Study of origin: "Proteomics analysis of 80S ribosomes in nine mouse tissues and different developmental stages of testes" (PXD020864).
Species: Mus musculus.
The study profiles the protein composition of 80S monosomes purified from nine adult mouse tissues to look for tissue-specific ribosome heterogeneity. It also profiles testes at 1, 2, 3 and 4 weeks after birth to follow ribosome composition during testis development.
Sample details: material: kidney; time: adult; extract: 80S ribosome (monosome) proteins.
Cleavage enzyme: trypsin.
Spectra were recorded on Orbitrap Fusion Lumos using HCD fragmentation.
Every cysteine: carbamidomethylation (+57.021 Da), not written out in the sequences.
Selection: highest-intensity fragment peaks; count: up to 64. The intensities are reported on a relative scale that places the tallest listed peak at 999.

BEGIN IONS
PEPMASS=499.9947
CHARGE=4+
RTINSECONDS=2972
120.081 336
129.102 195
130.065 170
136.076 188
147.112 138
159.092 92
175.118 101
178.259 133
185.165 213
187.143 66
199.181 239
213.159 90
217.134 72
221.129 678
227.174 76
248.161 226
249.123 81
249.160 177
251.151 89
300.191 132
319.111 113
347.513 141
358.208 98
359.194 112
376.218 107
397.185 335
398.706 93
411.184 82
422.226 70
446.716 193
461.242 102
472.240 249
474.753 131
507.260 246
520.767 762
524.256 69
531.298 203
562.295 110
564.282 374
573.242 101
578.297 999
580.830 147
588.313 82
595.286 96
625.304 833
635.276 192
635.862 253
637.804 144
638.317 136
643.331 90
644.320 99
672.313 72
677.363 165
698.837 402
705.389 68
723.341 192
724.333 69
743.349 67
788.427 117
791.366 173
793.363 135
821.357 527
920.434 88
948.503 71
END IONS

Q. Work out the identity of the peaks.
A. 175.12 [y1+ +R]; 398.71 [y7++]; 472.24 [y8++ +F]; 520.77 [y9++ +P]; 347.51 [y9+++]; 564.28 [y10++ +S]; 251.15 [b2+ +LH]; 595.29 [b5+ +TQD]; 723.34 [b6+ +Q]; 120.08 [immonium F]

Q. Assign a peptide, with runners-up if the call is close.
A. LHTQDQFSPFSFSSGRR
Posterior probability: 0.99
Other possibilities: none